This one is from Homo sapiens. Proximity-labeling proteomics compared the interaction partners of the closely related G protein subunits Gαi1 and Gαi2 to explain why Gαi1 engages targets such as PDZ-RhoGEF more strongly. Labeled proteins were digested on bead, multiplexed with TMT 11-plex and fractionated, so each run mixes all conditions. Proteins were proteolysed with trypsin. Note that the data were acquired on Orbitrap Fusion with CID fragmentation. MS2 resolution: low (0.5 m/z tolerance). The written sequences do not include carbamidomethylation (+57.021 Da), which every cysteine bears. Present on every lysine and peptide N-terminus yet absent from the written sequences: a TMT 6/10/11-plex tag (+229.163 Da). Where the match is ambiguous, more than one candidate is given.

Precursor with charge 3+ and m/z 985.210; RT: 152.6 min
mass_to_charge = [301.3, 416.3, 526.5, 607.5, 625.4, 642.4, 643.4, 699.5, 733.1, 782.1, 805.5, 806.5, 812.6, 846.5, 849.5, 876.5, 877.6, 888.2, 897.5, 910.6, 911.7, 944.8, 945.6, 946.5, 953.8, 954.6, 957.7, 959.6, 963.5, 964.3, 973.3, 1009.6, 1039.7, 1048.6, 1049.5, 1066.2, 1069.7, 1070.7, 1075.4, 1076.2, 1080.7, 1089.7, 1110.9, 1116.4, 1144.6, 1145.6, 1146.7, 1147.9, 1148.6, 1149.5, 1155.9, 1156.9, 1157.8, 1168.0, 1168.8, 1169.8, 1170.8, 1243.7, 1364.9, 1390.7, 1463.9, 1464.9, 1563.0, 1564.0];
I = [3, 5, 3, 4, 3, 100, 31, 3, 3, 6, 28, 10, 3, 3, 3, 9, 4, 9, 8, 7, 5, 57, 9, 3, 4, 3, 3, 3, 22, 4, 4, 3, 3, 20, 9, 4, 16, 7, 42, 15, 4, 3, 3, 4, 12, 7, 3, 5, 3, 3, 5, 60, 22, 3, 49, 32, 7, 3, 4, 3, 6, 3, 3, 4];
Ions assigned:
* 416.3 = y3
* 642.4 = y5
* 805.5 = y6
* 876.5 = y7
* 1048.6 = y9
* 301.3 = b1
* 699.5 = b5
* 812.6 = b6
* 1069.7 = b9
* 1168.8 = b10
* 1364.9 = b12
* 1463.9 = b13
* 1563.0 = b14
* 782.1 = b14++
* 846.5 = b15++
* 953.8 = b17++
* 1039.7 = b19++
* 1075.4 = b20++
* 1156.9 = b21++
* 625.4 = y5-NH3
* 1144.6 = y10-NH3
* 888.2 = b16-H2O++
* 944.8 = b17-H2O++
* 973.3 = b18-H2O++
* 1066.2 = b20-H2O++
* 1147.9 = b21-H2O++
* 643.4 = y5 isotope
* 806.5 = y6 isotope
* 877.6 = y7 isotope
* 1049.5 = y9 isotope
* 1070.7 = b9 isotope
* 1145.6 = y10-NH3 isotope
* 1169.8 = b10 isotope
* 1464.9 = b13 isotope
* 1564.0 = b14 isotope
Assignment: APPGFLGSLVPVVVETLGDAYPELQR
Confidence in the match: 99%
PTMs: only the fixed ones; Calculated mass: 2952.6163 Da; Bond coverage: 14 of 25; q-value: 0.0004; Organism: Homo sapiens; Neutral mass: 2952.608 Da; Order not fixed by the main ion series: P2-F5, G7-L9, P11-V12, T16-L17, G18-D19, P22-E23, L24-R26